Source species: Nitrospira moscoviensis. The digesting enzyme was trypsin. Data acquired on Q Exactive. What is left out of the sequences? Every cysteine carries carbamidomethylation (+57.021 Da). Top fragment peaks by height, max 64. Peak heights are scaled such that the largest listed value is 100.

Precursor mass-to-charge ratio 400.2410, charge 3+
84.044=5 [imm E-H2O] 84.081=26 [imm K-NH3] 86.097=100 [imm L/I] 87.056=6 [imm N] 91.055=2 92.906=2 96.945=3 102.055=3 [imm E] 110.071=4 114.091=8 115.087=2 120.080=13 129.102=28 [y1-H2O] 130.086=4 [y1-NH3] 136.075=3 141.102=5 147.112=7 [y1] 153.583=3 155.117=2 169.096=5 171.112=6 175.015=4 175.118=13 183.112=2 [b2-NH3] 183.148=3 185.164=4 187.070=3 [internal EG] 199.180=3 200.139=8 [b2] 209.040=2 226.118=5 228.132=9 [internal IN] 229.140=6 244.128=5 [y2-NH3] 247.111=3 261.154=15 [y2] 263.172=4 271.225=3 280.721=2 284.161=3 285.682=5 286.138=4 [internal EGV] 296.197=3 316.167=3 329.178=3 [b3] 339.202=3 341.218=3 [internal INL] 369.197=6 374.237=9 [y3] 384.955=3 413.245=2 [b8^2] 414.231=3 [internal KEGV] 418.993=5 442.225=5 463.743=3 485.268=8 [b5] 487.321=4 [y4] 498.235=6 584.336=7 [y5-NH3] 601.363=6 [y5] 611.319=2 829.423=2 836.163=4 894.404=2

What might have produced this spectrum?
* AKEGVINLLNK (0.99)

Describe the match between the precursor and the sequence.
Theory gives m/z 400.2433; the error is then -5.8 ppm.